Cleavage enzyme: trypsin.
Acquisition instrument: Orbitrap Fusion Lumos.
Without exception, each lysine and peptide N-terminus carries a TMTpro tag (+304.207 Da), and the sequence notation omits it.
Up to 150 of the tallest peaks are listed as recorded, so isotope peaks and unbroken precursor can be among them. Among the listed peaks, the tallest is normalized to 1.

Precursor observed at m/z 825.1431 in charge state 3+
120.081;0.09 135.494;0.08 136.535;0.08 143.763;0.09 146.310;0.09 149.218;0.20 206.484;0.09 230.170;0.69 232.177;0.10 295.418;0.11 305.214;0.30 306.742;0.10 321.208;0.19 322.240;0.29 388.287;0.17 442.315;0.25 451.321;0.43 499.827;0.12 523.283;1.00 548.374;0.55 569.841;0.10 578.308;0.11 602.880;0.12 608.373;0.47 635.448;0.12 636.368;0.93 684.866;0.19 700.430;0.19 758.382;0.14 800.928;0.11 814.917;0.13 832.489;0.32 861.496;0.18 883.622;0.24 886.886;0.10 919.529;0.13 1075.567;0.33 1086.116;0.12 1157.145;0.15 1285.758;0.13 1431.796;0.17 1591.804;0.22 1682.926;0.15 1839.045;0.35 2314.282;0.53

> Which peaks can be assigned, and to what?
451.321: y1, 883.622: y2, 442.315: y2^2, 499.827: y3^2, 1285.758: y6, 919.529: y11^2, 523.283: b1, 636.368: b2, 832.489: b4, 1075.567: b6, 608.373: a2, 305.214: intact tag

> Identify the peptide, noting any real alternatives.
W[Dioxidation]LPVQDLGTEDKK - strong, 90%

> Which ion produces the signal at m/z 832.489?
That's b4 at m/z 832.489, in other words the first 4 residues (WLPV), charge 1+.